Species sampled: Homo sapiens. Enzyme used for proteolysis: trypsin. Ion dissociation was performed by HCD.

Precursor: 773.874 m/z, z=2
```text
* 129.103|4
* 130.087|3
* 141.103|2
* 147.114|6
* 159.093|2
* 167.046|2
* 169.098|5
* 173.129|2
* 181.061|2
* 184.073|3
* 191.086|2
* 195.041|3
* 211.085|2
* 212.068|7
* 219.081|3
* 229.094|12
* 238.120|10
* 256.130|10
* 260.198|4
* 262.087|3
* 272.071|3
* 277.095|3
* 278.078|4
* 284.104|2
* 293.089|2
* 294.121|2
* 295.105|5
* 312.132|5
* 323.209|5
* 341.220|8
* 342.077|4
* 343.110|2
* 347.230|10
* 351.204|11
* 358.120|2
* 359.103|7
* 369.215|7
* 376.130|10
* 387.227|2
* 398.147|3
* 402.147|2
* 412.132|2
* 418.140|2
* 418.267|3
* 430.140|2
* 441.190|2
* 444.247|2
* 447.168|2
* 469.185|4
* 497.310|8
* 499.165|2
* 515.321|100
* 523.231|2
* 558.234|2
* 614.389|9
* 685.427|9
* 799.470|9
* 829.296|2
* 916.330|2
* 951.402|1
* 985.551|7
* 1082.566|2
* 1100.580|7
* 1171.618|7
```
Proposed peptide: [+43.0058]-NN[+0.9840]MASWNAVPASIK, probability 65% / [+43.0058]-N[+0.9840]NMASWNAVPASIK, probability 35%
Assigned peaks for the first candidate:
  129.103 y1-H2O
  130.087 y1-NH3
  141.103 int PA-CO
  147.114 y1
  159.093 imm W
  169.098 int PA
  238.120 int PAS-H2O
  256.130 int PAS
  260.198 y2
  347.230 y3
  369.215 int PASI
  376.130 a3
  418.267 y4
  497.310 y5-H2O
  515.321 y5
  614.389 y6
  685.427 y7
  799.470 y8
  916.330 b8-NH3
  985.551 y9